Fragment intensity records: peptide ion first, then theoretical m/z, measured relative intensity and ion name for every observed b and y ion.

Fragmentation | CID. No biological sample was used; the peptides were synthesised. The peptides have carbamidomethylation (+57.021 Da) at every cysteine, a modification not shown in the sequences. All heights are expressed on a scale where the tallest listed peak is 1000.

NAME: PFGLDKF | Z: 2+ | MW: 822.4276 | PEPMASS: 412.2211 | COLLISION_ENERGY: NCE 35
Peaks
166.086	200 "y1"
245.128	310 "b2"
294.181	110 "y2"
302.150	90 "b3"
329.682	40 "b6++"
363.695	20 "y6++"
415.234	30 "b4"
522.292	30 "y4"
530.261	270 "b5"
579.314	1000 "y5"
658.356	250 "b6"
726.382	320 "y6"

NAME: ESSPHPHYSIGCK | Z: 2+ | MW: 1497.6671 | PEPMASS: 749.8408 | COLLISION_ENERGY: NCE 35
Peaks
304.114	36 "b3"
307.143	36 "y2"
364.165	143 "y3"
477.249	71 "y4"
481.232	36 "y8++"
511.720	71 "b9++"
538.226	143 "b5"
549.761	250 "y9++"
564.281	179 "y5"
598.287	500 "y10++"
641.803	286 "y11++"
676.788	179 "b12++"
685.320	714 "y12++"
727.344	536 "y6"
772.337	71 "b7"
935.401	107 "b8"
961.456	1000 "y8"
1098.515	71 "y9"
1135.517	107 "b10"
1195.568	36 "y10"
1352.569	71 "b12"

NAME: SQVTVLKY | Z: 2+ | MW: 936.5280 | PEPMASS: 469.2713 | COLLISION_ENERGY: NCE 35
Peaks
182.081	520 "y1"
216.098	720 "b2"
310.176	370 "y2"
315.166	320 "b3"
361.726	10 "y6++"
378.734	250 "b7++"
416.214	90 "b4"
423.260	240 "y3"
425.755	30 "y7++"
515.282	150 "b5"
522.329	140 "y4"
623.376	790 "y5"
628.366	530 "b6"
722.445	1000 "y6"
756.461	640 "b7"

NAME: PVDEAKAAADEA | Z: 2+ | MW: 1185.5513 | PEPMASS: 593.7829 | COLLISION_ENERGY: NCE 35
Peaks
197.128	115 "b2"
219.098	21 "y2"
312.155	198 "b3"
320.669	21 "b6++"
334.124	62 "y3"
338.169	10 "y7++"
356.187	21 "b7++"
391.706	21 "b8++"
405.162	94 "y4"
427.224	83 "b9++"
438.209	21 "y9++"
441.198	229 "b4"
476.199	302 "y5"
484.738	542 "b10++"
495.722	52 "y10++"
512.235	312 "b5"
545.257	83 "y11++"
547.236	417 "y6"
549.259	1000 "b11++"
640.330	135 "b6"
675.331	167 "y7"
711.367	167 "b7"
746.368	219 "y8"
782.404	500 "b8"
853.441	438 "b9"
875.411	167 "y9"
968.468	281 "b10"
990.437	844 "y10"
1089.506	62 "y11"

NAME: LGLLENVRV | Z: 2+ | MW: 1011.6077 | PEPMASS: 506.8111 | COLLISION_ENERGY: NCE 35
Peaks
171.113	50 "b2"
274.187	167 "y2"
284.197	367 "b3"
365.216	33 "y6++"
373.256	167 "y3"
397.281	183 "b4"
421.758	367 "y7++"
448.272	933 "b8++"
450.269	67 "y8++"
487.299	383 "y4"
526.324	133 "b5"
616.341	1000 "y5"
640.366	83 "b6"
729.425	650 "y6"
739.435	100 "b7"
842.509	83 "y7"
895.536	50 "b8"
899.531	133 "y8"

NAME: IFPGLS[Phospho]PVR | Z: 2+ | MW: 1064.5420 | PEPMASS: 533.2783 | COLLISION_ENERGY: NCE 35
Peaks
261.160	70 "b2"
354.676	70 "y6++"
371.240	10 "y3"
403.202	1000 "y7++"
476.736	30 "y8++"
708.344	10 "y6"
805.397	220 "y7"

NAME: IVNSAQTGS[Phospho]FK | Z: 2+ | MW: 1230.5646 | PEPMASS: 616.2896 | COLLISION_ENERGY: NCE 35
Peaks
213.160	270 "b2"
294.181	60 "y2"
327.203	130 "b3"
374.157	20 "y6++"
409.676	20 "y7++"
414.235	110 "b4"
453.192	20 "y8++"
461.180	240 "y3"
485.272	220 "b5"
510.213	340 "y9++"
518.201	160 "y4"
559.748	220 "y10++"
714.378	70 "b7"
747.307	120 "y6"
771.400	60 "b8"
818.344	210 "y7"
905.376	280 "y8"
1019.419	1000 "y9"
1085.466	30 "b10"
1118.488	20 "y10"

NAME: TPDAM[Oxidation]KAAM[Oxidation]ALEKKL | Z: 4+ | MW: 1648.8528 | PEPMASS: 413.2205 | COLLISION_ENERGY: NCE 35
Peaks
199.108	10 "b2"
314.135	10 "b3"
330.655	20 "b6++"
373.558	10 "y10+++"
385.172	10 "b4"
388.292	580 "y3"
401.692	80 "b8++"
424.749	20 "y7++"
446.249	80 "y12+++"
460.268	130 "y8++"
475.210	10 "b9++"
484.591	290 "y13+++"
495.786	190 "y9++"
506.927	50 "b14+++"
510.728	70 "b10++"
517.334	1000 "y4"
668.870	10 "y12++"

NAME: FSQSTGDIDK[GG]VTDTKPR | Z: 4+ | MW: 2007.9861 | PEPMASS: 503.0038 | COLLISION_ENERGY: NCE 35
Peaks
175.119	20 "y1"
235.108	140 "b2"
251.161	390 "y4++"
272.172	170 "y2"
272.824	20 "y7+++"
308.674	20 "y5++"
353.537	30 "y8+++"
359.198	30 "y6++"
363.166	20 "b3"
391.879	50 "y9+++"
400.267	20 "y3"
408.732	80 "y7++"
429.574	550 "y10+++"
450.198	30 "b4"
467.916	60 "y11+++"
486.923	190 "y12+++"
520.606	100 "y13+++"
529.801	140 "y8++"
549.616	500 "y14+++"
551.246	20 "b5"
587.315	1000 "y9++"
592.302	450 "y15+++"
597.275	40 "b10++"
608.267	20 "b6"
612.299	10 "b16+++"
616.341	40 "y5"
621.313	460 "y16+++"
643.857	160 "y10++"
646.810	20 "b11++"
697.333	30 "b12++"
701.370	40 "y11++"
717.389	40 "y6"
723.294	120 "b7"
729.881	160 "y12++"
754.847	110 "b13++"
780.405	70 "y13++"
823.921	230 "y14++"
836.378	10 "b8"

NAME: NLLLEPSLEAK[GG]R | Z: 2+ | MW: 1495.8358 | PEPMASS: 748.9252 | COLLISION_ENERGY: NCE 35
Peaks
228.134	30 "b2"
341.218	250 "b3"
417.257	10 "y2"
454.302	90 "b4"
457.756	50 "y7++"
488.294	40 "y3"
522.278	10 "y8++"
578.820	20 "y9++"
583.345	160 "b5"
617.337	50 "y4"
635.362	150 "y10++"
691.904	40 "y11++"
730.421	30 "y5"
817.453	30 "y6"
880.514	10 "b8"
914.505	1000 "y7"
1009.556	10 "b9"
1043.548	320 "y8"
1156.632	200 "y9"
1269.716	40 "y10"
1322.731	10 "b11"

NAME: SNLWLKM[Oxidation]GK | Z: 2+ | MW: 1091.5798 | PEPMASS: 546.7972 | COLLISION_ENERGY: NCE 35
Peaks
202.082	500 "b2"
204.134	56 "y2"
296.678	19 "y5++"
315.166	315 "b3"
351.170	241 "y3"
389.718	93 "y6++"
445.234	19 "b7++"
446.260	685 "y7++"
479.265	426 "y4"
501.246	296 "b4"
503.281	185 "y8++"
592.349	611 "y5"
614.330	222 "b5"
742.425	37 "b6"
778.428	1000 "y6"
889.460	111 "b7"
891.512	259 "y7"
946.482	56 "b8"

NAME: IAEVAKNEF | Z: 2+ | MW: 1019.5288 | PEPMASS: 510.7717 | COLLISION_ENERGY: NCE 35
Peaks
166.086	260 "y1"
185.128	450 "b2"
295.129	20 "y2"
314.171	400 "b3"
354.190	10 "y6++"
363.711	10 "b7++"
409.172	200 "y3"
413.239	410 "b4"
418.711	180 "y7++"
428.232	310 "b8++"
454.230	40 "y8++"
484.277	220 "b5"
537.267	350 "y4"
608.304	1000 "y5"
612.372	50 "b6"
707.372	580 "y6"
726.414	80 "b7"
836.415	930 "y7"
855.457	720 "b8"
907.452	160 "y8"